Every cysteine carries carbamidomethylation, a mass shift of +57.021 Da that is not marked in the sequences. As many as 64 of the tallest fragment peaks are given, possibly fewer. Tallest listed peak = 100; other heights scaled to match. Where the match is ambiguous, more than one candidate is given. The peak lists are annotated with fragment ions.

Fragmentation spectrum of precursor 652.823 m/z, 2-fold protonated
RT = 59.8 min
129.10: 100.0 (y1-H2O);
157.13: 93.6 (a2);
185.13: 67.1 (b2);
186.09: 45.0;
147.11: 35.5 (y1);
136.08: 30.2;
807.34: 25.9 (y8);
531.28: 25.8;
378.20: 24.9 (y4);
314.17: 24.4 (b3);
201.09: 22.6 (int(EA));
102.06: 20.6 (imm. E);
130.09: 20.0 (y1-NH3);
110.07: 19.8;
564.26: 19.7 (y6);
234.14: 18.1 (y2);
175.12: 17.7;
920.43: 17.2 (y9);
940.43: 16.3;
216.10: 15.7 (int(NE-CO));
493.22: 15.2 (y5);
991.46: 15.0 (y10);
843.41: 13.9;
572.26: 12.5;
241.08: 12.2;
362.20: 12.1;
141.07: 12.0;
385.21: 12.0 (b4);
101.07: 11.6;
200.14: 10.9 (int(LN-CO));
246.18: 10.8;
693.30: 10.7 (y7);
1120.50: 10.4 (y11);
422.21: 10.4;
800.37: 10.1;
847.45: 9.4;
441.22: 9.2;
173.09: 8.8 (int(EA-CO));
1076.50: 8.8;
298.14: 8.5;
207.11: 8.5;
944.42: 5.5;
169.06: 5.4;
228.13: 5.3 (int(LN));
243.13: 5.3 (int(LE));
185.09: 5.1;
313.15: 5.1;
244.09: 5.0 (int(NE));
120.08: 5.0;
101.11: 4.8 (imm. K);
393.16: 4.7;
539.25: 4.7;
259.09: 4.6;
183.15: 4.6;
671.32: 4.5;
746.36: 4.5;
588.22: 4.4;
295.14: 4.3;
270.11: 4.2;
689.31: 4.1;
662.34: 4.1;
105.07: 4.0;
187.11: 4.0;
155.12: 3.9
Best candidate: ALEALNEADGSSK (99%)
Modifications: none | Chemical formula: C53H89N15O23 | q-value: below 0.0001 | Observed mass: 1303.631 Da | Stretches of unproven order: A1-L2, G10-S11

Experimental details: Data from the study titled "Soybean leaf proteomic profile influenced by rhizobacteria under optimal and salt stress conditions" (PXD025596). Sample species: Glycine max. Experimental condition: material: leaf; setting: growth chamber, vermiculite; time: 28 days after planting. The protease used was trypsin. Measurements were performed with Q Exactive HF as the instrument.